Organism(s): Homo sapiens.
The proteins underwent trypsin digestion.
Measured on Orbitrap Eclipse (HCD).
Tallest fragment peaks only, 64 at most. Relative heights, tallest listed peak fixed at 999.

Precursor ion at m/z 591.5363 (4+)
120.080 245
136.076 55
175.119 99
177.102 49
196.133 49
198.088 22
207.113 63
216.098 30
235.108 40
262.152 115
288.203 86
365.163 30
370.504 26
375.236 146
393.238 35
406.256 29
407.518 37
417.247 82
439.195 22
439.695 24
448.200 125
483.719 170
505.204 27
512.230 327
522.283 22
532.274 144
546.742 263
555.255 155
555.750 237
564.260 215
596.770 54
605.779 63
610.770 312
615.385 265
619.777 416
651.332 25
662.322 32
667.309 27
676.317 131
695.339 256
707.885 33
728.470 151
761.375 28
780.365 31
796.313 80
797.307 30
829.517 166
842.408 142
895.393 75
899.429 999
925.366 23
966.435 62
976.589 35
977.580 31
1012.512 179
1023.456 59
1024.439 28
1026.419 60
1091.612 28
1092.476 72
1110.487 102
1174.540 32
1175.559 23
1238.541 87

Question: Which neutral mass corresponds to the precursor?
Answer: Evaluating 4 × (m/z − 1.00728) gives 2362.116 Da.

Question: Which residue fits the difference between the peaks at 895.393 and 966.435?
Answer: They sit 71.042 apart, and that matches alanine (A) (residue mass 71.037).

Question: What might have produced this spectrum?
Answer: RVHEEEDAGSQLIGFYDEIR (confident)

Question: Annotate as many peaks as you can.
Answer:
  899.43 y7
  619.78 b11++
  512.23 b9++
  610.77 b11-H2O++
  546.74 b10-H2O++
  695.34 y5
  120.08 b2-NH3++
  555.75 b10++
  1012.51 y8
  483.72 b8++
  532.27 y4
  842.41 y6
  676.32 b12++
  448.20 b7++
  1110.49 b10
  175.12 y1
  1238.54 b11
  288.20 y2
  417.25 y3
  895.39 b7
  1092.48 b10-H2O
  966.44 b8
  1023.46 b9
  136.08 immonium Y
  393.24 b3
  780.37 b6
  216.10 internal-SQ
  761.38 b14++
  667.31 b12-H2O++
  439.70 b7-H2O++ isotope
  198.09 internal-SQ-H2O
  439.20 b7-H2O++
  522.28 b4